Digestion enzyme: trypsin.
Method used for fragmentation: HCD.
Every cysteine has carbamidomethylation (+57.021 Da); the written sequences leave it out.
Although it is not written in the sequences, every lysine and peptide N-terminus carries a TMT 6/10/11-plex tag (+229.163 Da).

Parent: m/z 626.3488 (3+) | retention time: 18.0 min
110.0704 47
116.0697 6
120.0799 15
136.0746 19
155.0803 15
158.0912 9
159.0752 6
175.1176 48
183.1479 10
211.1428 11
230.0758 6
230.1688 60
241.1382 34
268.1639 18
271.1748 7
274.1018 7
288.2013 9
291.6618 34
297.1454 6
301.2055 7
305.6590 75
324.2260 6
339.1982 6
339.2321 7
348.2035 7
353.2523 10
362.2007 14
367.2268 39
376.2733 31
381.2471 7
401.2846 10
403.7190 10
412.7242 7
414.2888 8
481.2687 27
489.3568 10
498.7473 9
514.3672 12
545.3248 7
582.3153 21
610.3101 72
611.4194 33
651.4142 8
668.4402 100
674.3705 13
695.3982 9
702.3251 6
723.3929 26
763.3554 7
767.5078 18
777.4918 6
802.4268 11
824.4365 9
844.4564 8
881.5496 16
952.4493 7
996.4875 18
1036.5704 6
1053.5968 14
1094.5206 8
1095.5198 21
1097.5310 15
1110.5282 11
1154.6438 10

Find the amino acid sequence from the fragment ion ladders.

The 3+ precursor at m/z 626.3488 corresponds to a neutral mass of 1876.025 Da.

The y ladder begins at 19.018 (water plus a proton) and is read from the C-terminus:
y1 175.1176: +156.0998 = R
y2 288.2013: +113.0837 = L/I
y3 401.2846: +113.0833 = L/I
y4 514.3672: +113.0826 = L/I
y5 611.4194: +97.0522 = P
y6 668.4402: +57.0208 = G
y7 767.5078: +99.0676 = V
y8 881.5496: +114.0418 = N
y10 1053.5968: +172.0472 = a gap, perhaps D + G
y11 1154.6438: +101.0470 = T
From the last y ion to the whole peptide (MH+): 722.39 = a gap (residues unknown)

b ions read from the N-terminal end; the starting point is a proton (1.007):
b1 367.2268: +366.2195 = H with the terminal +229.16
b2 481.2687: +114.0419 = N
b3 610.3101: +129.0414 = E
b4 723.3929: +113.0828 = L/I
b5 824.4365: +101.0436 = T
b7 996.4875: +172.0510 = a gap, perhaps D + G
b8 1110.5282: +114.0407 = N

These singly charged ions give only part of the sequence: HNELT[172.0510]NVGPLLLR. Read L as L or I.

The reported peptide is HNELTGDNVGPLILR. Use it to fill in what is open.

GD accounts for the 172.0510 gap (calc. 172.048).
The whole peptide comes to 1876.037 Da, against 1876.025 measured.

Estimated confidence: 0.99
Interpreted peaks: imm(H) 110.07; internal GP 155.08; y1-NH3 158.09; internal TG 159.08; y1 175.12; internal PL-CO 183.15; internal PL 211.14; internal DN 230.08; tag ion 230.17; b2(2+) 241.14; internal GPL 268.16; y2-NH3 271.17; internal TGD 274.10; y2 288.20; b3-NH3(2+) 297.15; b3(2+) 305.66; internal PLI 324.23; a1 339.23; b4(2+) 362.20; b1 367.23; internal GPLI 381.25; y3 401.28; b5-H2O(2+) 403.72; b5(2+) 412.72; b2 481.27; b7(2+) 498.75; y4 514.37; a3 582.32; b3 610.31; y5 611.42; y6-NH3 651.41; y6 668.44; a4 695.40; b4 723.39; y7 767.51; b5 824.44; y8 881.55; b7 996.49; y10-NH3 1036.57; y10 1053.60; b8 1110.53; y11 1154.64